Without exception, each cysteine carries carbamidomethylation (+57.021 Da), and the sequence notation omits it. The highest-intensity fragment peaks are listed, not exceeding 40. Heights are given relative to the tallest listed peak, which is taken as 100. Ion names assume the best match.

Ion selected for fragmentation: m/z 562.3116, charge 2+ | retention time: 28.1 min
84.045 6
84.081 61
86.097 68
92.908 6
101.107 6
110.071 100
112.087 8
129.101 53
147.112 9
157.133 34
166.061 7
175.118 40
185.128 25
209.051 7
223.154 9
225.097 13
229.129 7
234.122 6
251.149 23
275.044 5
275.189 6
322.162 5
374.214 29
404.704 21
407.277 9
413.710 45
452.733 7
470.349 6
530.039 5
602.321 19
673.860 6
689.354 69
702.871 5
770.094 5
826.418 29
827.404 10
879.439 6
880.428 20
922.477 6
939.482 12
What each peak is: 84.045 imm Q-NH3, 86.097 imm L/I, 110.071 imm H, 112.087 imm R-NH3, 157.133 a2, 175.118 y1, 185.128 b2, 223.154 internal LH-CO, 225.097 internal HS, 229.129 y2-NH3, 251.149 internal LH, 374.214 y3, 404.704 y7-H2O(2+), 413.710 y7(2+), 602.321 y5, 689.354 y6, 826.418 y7, 922.477 y8-NH3
Interpretation: ALLHSIDQAR
Probability: 0.99
PTMs: none
Chemical formula: C48H82N16O15
Monoisotopic mass: 1122.6146 Da
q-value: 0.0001
Source protein: Beta-N-acetylglucosaminidase (nagZ, A0A0K2G6R4)
Location: 350-359
Species: Nitrospira moscoviensis
Precursor neutral mass: 1122.609 Da
Order not fixed by the main ion series: A1-L2, I6-D7, Q8-A9

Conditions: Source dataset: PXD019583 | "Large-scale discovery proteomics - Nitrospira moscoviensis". The material is from Nitrospira moscoviensis. Conditions of this sample: run type: fraction series; strain: M-1; genome: NZ_CP011801.1; material: cells; medium: NOB mineral salts medium with nitrite; setting: membrane bioreactor, steady state; extract: soluble protein fraction, high pH reversed-phase fractionated; fraction: high pH fraction 4. Peptides were produced with trypsin as the protease. Instrument = Q Exactive.